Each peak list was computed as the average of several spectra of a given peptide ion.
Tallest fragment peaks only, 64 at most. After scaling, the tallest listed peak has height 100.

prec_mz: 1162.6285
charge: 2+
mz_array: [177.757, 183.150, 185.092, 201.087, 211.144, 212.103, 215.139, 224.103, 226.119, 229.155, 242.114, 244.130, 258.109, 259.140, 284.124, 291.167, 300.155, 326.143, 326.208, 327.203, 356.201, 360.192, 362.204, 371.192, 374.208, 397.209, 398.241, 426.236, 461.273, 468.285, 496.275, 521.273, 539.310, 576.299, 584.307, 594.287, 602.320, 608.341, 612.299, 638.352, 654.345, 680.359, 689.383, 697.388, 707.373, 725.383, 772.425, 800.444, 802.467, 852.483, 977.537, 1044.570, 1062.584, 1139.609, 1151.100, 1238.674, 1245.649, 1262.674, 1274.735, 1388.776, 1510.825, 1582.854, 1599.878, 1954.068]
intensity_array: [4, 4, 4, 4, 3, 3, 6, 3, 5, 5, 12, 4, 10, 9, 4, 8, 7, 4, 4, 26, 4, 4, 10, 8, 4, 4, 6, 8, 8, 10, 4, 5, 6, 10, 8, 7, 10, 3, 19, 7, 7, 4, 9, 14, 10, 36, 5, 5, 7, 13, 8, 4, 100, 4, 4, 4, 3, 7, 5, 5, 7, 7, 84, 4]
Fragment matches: 291.167 y3, 362.204 y4, 461.273 y5, 576.299 y6, 689.383 y7, 802.467 y8, 1062.584 y10, 1274.735 y12, 1388.776 y13, 1599.878 y15, 800.444 y15^2, 1954.068 y19, 977.537 y19^2, 300.155 b3, 371.192 b4, 612.299 b7, 725.383 b8, 1262.674 b13, 1044.570 y10-H2O, 1582.854 y15-NH3, 594.287 b7-H2O, 707.373 b8-H2O, 1245.649 b13-NH3, 584.307 a7, 697.388 a8, 183.150 IP-CO internal, 185.092 PS internal, 201.087 EA internal, 211.144 IP internal, 212.103 PN internal, 224.103 PSG-H2O internal, 242.114 PSG internal, 258.109 GEA internal, 326.143 PNN internal, 327.203 NLV internal, 360.192 VPY internal, 374.208 PYL internal, 602.320 PYLLD internal
Putative IDs:
1) IGEAPSGIPNNLVPYLLDVASGK (99%)
Modified residues: none; Formula: C105H170N26O33; Bond coverage: 13 of 22; Order not shown by the fragments: I1-E3, P5-G7, P9-N10, L12-V13, P14-Y15, S21-K23

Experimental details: Sample from Escherichia coli. These are HCD spectra.